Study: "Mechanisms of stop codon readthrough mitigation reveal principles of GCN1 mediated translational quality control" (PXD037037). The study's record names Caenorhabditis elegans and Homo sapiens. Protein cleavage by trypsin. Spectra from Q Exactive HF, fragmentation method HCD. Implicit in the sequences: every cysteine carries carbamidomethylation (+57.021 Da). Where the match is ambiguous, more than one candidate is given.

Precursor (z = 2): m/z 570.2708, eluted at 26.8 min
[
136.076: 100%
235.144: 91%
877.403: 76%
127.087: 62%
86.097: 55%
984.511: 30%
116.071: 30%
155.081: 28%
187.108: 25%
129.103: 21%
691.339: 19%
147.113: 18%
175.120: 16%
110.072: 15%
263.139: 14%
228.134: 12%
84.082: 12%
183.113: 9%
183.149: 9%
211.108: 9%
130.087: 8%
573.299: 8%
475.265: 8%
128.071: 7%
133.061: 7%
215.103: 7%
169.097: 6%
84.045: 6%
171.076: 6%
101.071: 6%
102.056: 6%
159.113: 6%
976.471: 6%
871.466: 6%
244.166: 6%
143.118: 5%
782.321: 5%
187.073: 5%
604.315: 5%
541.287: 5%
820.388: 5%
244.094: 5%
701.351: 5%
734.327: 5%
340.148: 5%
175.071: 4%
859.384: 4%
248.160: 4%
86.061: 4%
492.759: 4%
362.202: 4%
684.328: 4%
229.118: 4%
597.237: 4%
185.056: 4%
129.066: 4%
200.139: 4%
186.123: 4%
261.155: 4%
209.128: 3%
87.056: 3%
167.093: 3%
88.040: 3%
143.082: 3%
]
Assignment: YVGESESNVR
Confidence: 99%
Mods: none | Calculated mass: 1138.5255 Da | Mass error: +1.4 ppm | Explained intensity: 41% | Bond coverage: 7 of 9 | Protein match: Vesicle-fusing ATPase (nsf-1, Q94392) | Location: 371-380 | Measured neutral mass: 1138.527 Da
Assigned peaks: imm E-H2O at 84.05; imm N at 87.06; imm E at 102.06; imm Y at 136.08; y1 at 175.12; a2 at 235.14; b2 at 263.14; y4 at 475.27; y5 at 604.32; y6 at 691.34; y7 at 820.39; y8-H2O at 859.38; y8 at 877.40; y9 at 976.47